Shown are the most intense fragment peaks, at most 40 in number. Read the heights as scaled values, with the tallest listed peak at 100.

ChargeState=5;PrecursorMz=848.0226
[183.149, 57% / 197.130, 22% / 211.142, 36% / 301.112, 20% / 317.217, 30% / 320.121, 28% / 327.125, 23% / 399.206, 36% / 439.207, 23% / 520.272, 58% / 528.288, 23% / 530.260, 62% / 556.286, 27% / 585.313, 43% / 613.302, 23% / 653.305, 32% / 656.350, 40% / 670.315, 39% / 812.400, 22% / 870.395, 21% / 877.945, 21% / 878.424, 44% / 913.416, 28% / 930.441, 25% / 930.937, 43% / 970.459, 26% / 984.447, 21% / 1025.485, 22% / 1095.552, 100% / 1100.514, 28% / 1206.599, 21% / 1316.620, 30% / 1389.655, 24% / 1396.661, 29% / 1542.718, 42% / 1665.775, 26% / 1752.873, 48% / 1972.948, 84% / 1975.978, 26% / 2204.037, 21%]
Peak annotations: 317.217 is y3, 585.313 is y5, 656.350 is y6, 1095.552 is y10, 1542.718 is y14, 1752.873 is y16, 556.286 is b5, 613.302 is b6, 670.315 is b7, 913.416 is b10, 1389.655 is b14, 1665.775 is b16, 930.441 is b18^2, 1972.948 is b19, 1206.599 is y11-NH3, 528.288 is a5, 183.149 is int IP-CO, 211.142 is int IP, 301.112 is int GDQ, 320.121 is int FGD, 399.206 is int GIPM, 439.207 is int AHMV, 530.260 is int PLFGD, 930.937 is b18^2 isotope
Match: AFVTHGGAN(+0.98)GLYEAIYHGIPMIGIPLFGDQPDNIAHMVAK (0.85)
Bond coverage: 14 of 39
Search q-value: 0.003
Stretches of unproven order: A1-H5, A8-G10, L11-A14, I15-Y16, H17-G18, P20-I24, P25-L26, F27-Q30, P31-I34, H36-M37, V38-K40

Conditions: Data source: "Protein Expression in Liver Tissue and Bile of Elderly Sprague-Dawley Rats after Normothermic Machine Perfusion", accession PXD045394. Organism(s): Rattus norvegicus. The study asks how donor age affects liver graft quality during normothermic ex vivo machine perfusion. Livers from 3- and 12-month-old rats were either perfused for 6 hours at 37 °C or kept in static cold storage as reference (6 per group). Liver tissue and bile after perfusion were analysed by label-free proteomics. Conditions of this sample: strain: Sprague-Dawley; material: liver tissue. The peptides come from proteins digested with trypsin. Acquisition was done on impact II.